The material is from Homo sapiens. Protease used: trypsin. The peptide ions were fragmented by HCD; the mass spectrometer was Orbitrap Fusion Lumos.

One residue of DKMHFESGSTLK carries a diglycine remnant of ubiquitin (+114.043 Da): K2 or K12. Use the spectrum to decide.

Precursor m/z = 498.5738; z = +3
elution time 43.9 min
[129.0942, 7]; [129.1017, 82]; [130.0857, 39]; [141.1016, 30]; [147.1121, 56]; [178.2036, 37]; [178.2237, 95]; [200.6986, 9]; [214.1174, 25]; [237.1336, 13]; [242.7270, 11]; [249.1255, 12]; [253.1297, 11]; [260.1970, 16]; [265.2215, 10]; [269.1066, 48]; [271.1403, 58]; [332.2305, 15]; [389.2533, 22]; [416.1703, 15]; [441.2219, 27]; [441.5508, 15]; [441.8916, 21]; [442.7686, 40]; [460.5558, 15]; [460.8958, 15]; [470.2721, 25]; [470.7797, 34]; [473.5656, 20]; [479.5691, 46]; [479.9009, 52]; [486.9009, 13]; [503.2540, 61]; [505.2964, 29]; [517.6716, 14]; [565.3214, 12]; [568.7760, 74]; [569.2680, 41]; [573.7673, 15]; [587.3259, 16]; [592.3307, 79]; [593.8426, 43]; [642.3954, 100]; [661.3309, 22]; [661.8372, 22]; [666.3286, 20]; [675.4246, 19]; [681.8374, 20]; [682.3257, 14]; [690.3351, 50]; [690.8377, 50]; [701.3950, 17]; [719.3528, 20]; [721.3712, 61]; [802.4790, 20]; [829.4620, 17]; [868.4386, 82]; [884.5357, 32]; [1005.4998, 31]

Site = K2; peptide = DK[+114.0429]MHFESGSTLK. K2, not K12, is consistent with y10^2 at 568.7760, y6 at 592.3307 and y8 at 868.4386.

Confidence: confident, 99%
Assignments:
129.1017: y1-18
130.0857: y1-17
147.1121: y1
260.1970: y2
503.2540: y9^2
505.2964: y5
568.7760: y10^2
592.3307: y6
721.3712: y7
868.4386: y8
1005.4998: y9